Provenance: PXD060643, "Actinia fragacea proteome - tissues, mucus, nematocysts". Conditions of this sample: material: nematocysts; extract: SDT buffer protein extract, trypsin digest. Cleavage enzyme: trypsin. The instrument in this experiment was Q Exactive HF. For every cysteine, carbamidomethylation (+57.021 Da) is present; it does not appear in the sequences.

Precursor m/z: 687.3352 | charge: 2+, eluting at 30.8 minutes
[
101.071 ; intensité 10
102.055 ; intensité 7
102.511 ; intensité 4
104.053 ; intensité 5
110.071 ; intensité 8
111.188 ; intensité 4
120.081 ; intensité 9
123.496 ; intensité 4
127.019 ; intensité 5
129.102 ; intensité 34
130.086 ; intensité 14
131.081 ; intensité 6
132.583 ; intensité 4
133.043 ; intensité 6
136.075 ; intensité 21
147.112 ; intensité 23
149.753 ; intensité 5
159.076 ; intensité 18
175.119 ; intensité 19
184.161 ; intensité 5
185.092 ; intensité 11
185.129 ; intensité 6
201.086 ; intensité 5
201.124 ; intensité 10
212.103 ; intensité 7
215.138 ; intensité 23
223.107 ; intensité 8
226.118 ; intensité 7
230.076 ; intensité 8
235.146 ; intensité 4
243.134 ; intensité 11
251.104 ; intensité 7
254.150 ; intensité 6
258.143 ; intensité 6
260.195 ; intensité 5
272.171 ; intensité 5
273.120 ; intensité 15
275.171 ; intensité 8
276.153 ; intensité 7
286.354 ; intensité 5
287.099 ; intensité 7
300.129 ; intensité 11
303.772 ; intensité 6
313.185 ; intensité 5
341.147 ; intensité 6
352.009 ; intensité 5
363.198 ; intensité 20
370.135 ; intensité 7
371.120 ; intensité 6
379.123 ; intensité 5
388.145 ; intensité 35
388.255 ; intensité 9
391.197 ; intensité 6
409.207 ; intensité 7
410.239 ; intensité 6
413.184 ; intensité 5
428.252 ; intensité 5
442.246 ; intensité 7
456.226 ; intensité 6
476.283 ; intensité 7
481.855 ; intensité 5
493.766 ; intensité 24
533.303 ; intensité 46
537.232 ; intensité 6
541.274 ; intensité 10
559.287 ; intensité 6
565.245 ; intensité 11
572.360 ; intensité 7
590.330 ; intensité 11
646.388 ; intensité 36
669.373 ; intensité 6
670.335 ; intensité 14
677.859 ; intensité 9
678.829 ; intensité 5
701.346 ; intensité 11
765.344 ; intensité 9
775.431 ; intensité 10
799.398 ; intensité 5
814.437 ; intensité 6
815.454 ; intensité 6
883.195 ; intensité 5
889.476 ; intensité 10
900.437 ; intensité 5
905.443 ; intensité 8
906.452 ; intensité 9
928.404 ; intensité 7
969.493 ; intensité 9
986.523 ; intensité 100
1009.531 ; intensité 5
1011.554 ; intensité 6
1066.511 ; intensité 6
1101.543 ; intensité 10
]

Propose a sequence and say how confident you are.
TGNDPNELGLSTR [99%]

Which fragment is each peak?
102.06 immonium E
131.08 a2
159.08 b2
175.12 y1
258.14 GLS internal
273.12 b3
287.10 GND internal
341.15 PNE internal
363.20 y3
370.14 b4-H2O
371.12 b4-NH3
388.15 b4
476.28 y4
493.77 y9^2+
533.30 y5
646.39 y6
678.83 precursor-NH3^2+
775.43 y7
889.48 y8
969.49 y9-NH3
986.52 y9
1101.54 y10

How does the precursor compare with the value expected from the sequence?
The deviation from the calculated m/z of 687.3364 is -1.8 ppm.